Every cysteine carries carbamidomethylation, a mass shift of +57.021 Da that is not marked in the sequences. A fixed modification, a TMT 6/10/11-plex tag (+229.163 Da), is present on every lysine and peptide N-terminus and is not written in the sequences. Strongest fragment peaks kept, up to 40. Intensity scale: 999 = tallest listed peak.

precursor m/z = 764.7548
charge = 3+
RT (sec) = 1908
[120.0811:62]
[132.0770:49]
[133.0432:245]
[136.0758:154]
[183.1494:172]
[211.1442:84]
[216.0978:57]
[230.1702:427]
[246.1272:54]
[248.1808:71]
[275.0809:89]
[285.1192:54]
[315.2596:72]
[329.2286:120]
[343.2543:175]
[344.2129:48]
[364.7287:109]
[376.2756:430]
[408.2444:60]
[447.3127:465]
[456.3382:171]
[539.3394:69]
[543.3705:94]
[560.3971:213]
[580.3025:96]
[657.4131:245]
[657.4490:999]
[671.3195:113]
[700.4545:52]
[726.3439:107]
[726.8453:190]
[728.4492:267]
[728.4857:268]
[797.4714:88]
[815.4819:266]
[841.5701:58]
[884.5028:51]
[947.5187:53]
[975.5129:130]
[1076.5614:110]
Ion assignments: 133.0432 (imm(C(cam))); 183.1494 (internal PL-CO); 211.1442 (internal PL); 216.0978 (internal TN); 230.1702 (intact tag); 275.0809 (internal NC); 315.2596 (a1); 329.2286 (y4++); 343.2543 (b1); 376.2756 (y1); 447.3127 (y2); 456.3382 (b2); 543.3705 (b3); 560.3971 (y3); 657.4131 (b4); 657.4490 (y4); 700.4545 (a5); 728.4492 (b5); 728.4857 (y5); 797.4714 (b6-H2O); 815.4819 (b6); 841.5701 (y6); 947.5187 (a7); 975.5129 (b7); 1076.5614 (b8)
Putative peptide: IISNASCTTNCLAPLAK
Probability correct: 99%
Modified residues: only the fixed ones; Calculated mass: 2291.2383 Da; Precursor error: +1.9 ppm; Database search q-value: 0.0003; Protein: Glyceraldehyde-3-phosphate dehydrogenase (GAPDH, P04406); Position in protein: 146-162

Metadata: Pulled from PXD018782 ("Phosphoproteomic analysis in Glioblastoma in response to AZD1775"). The origin of the sample is Homo sapiens. Proteins were cut into peptides with trypsin. Which fragmentation method? HCD.